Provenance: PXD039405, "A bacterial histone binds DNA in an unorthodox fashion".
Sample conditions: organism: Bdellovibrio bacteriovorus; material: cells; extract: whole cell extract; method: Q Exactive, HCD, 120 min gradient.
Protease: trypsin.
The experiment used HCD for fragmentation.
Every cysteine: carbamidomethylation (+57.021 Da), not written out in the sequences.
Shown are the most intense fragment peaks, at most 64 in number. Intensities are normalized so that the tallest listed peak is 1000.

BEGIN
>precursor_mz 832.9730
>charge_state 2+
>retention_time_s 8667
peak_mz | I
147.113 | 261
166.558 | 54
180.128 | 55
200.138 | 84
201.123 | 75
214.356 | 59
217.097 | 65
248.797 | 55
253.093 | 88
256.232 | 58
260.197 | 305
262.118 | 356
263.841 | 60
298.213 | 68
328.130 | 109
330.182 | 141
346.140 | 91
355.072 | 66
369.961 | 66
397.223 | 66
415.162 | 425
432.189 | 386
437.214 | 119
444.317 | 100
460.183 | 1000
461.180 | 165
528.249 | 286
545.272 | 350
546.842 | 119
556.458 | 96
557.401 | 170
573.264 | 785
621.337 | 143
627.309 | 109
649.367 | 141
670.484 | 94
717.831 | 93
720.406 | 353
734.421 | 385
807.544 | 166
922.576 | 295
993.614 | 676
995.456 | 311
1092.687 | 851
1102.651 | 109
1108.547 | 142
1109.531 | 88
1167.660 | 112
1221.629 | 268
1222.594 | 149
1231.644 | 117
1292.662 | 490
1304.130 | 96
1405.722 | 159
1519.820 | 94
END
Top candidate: [-17.0265]-QSFNIVADHLLALLK (0.99)
Modified residues: cyclisation to pyroglutamate on the N-terminus
Formula: C78H125N19O21
Monoisotopic mass: 1663.9297 Da
Matched intensity: 65%
Backbone bonds with an ion: 12 of 14
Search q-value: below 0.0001
Taxon: Bdellovibrio bacteriovorus
Observed mass: 1663.931 Da
Interpreted peaks: 147.113 [y1] | 260.197 [y2] | 444.317 [y4] | 557.401 [y5] | 670.484 [y6] | 807.544 [y7] | 922.576 [y8] | 993.614 [y9] | 1092.687 [y10] | 546.842 [y10^2] | 346.140 [b3] | 460.183 [b4] | 573.264 [b5] | 995.456 [b9] | 1108.547 [b10] | 1221.629 [b11] | 1292.662 [b12] | 328.130 [b3-H2O] | 432.189 [a4] | 545.272 [a5] | 253.093 [int. DH] | 262.118 [int. FN] | 298.213 [int. LLA] | 437.214 [int. ADHL]